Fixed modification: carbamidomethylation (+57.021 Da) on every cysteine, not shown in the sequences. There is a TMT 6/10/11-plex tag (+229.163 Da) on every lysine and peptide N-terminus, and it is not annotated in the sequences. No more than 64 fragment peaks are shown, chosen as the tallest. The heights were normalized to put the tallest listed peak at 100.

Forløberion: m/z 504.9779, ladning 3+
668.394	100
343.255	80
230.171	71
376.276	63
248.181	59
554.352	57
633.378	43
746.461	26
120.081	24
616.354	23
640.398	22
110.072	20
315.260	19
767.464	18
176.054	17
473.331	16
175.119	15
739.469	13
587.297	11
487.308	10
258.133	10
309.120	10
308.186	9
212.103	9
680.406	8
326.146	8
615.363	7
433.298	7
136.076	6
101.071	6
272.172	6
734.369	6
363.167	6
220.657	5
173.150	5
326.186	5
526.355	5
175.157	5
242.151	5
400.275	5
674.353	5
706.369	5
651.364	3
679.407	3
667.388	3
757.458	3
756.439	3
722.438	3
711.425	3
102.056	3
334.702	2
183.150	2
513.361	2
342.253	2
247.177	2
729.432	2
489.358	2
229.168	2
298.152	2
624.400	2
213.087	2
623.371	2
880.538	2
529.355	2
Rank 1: LPNNVLQEK
Reliability: 0.99
Mods: only the fixed ones
Monoisotopic mass: 1511.9077 Da
Error: +2.7 ppm
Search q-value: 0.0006
Protein match: Afamin (AFM, P43652)
Position in protein: 89-97
Organism: Homo sapiens
Measured neutral mass: 1511.912 Da
Stretches of unproven order: P2-N3, Q7-E8
Matched peaks: [(376.276, "y1"), (633.378, "y3"), (746.461, "y4"), (343.255, "b1"), (554.352, "b3"), (668.394, "b4"), (767.464, "b5"), (487.308, "y2-H2O"), (615.363, "y3-H2O"), (616.354, "y3-NH3"), (308.186, "y3-H2O²⁺"), (729.432, "y4-NH3"), (651.364, "b4-NH3"), (315.260, "a1"), (526.355, "a3"), (640.398, "a4"), (739.469, "a5"), (212.103, "int(PN)"), (242.151, "int(LQ)"), (326.146, "int(PNN)"), (101.071, "Q immonium"), (102.056, "E immonium"), (230.171, "cleaved tag")]

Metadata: Source species: Homo sapiens. Sample details: run type: fraction series; material: synovial tissue; mixed groups: rheumatoid arthritis pools and osteoarthritis pools; extract: high pH reversed-phase peptide fraction. Cleaved with trypsin. The spectra come from Q Exactive, and fragmentation was by HCD.